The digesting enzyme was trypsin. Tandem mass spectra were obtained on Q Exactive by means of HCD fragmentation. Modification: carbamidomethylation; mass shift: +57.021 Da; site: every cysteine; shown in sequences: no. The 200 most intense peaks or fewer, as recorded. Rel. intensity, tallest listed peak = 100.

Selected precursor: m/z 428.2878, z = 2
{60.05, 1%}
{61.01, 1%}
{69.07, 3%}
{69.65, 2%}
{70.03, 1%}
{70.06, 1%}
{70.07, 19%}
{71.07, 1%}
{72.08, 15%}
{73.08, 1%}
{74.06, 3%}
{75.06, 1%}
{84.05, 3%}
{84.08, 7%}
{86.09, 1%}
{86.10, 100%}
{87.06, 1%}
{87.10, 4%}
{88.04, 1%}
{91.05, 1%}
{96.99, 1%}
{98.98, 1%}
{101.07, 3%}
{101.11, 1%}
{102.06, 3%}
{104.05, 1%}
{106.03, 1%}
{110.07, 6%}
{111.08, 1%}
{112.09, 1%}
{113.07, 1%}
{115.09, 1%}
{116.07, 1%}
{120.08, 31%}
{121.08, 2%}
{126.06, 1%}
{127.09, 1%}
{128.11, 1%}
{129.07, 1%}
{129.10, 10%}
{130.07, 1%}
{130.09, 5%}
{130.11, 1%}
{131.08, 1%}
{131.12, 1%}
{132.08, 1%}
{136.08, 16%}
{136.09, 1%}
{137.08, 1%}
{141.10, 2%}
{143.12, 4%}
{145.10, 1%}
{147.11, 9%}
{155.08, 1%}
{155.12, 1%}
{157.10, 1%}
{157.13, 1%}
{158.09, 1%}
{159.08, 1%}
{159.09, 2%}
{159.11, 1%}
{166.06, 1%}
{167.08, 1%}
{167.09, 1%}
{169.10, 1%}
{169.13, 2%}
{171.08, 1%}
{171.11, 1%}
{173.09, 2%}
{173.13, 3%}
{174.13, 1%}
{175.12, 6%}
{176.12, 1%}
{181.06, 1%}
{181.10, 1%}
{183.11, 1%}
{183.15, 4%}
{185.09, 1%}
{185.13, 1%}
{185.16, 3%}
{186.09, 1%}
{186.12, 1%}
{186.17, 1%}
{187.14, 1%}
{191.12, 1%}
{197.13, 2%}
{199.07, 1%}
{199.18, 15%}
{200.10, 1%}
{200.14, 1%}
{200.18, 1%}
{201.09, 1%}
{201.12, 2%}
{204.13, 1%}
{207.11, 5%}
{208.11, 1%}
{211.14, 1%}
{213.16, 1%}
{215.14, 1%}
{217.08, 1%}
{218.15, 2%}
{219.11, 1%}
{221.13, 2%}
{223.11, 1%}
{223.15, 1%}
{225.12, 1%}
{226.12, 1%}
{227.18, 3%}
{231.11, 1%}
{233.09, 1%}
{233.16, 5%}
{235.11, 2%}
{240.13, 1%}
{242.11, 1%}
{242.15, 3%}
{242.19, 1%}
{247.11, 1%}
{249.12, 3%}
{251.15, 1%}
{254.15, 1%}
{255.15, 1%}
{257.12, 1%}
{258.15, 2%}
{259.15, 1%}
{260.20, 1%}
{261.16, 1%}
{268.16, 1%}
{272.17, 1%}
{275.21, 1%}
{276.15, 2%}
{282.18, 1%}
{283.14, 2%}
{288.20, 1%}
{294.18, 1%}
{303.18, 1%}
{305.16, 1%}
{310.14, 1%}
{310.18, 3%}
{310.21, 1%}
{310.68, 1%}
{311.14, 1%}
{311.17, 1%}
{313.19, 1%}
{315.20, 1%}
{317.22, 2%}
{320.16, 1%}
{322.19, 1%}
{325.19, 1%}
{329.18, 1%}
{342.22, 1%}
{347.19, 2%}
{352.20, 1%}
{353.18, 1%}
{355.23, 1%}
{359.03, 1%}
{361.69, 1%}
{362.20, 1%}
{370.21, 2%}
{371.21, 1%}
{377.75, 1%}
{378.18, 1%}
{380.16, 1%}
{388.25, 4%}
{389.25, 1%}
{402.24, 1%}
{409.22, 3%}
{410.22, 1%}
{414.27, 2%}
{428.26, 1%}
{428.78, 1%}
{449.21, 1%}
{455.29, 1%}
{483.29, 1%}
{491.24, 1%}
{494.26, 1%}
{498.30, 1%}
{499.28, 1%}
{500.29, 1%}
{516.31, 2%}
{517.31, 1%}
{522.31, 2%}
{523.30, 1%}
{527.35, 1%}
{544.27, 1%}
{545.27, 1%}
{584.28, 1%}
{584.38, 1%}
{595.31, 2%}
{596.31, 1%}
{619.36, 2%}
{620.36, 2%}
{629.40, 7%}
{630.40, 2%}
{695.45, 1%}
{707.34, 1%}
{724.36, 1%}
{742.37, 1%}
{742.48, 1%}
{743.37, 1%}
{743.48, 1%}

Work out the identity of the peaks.
84.05 → imm(Q-NH3)
84.08 → imm(K-NH3)
86.10 → imm(L/I)
87.10 → imm(L/I) iso1
101.07 → imm(Q)
101.11 → imm(K)
129.07 → internal AG
129.10 → y1-H2O
130.09 → y1-NH3
130.11 → y1-H2O iso1
143.12 → internal GI-CO
147.11 → y1
171.11 → internal GI
199.18 → a2
200.10 → internal QA
200.18 → a2 iso1
227.18 → b2
242.15 → internal IQ
242.19 → y2-H2O
257.12 → internal QAG
260.20 → y2
313.19 → internal IQA
315.20 → y6++
317.22 → y3
355.23 → internal IIQ
370.21 → internal IQAG
371.21 → internal IQAG iso1
388.25 → y4
389.25 → y4 iso1
499.28 → y5-NH3
516.31 → y5
517.31 → y5 iso1
629.40 → y6
630.40 → y6 iso1
742.48 → y7
743.48 → y7 iso1

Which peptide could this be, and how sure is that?
- LIIQAGIK - 99%